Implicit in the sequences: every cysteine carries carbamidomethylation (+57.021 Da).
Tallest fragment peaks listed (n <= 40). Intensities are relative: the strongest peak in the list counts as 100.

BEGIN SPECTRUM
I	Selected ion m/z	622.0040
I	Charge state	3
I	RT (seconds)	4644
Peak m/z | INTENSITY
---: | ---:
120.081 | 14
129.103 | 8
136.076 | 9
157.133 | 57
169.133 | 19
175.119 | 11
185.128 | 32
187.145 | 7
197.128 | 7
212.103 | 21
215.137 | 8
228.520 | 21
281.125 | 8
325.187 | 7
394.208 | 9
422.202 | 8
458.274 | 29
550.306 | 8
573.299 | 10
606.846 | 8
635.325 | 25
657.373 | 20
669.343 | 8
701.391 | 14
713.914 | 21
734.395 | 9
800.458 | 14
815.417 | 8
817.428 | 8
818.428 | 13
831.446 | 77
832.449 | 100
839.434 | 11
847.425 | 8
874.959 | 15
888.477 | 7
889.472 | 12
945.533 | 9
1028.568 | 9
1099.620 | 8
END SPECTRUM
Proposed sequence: KTAEISSTALRSSPIM[Oxidation]R
ID confidence: tentative
Measured neutral mass: 1862.990 Da
Ion assignments:
mz,ion
175.119,y1
818.428,b8
889.472,b9
1028.568,y9-H2O

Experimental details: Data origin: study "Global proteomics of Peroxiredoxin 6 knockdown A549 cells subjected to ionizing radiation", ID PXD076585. The sample under study is from Homo sapiens. Sample conditions: strain: A549; material: cells. Digest: trypsin. These are HCD spectra acquired on Orbitrap Exploris 480.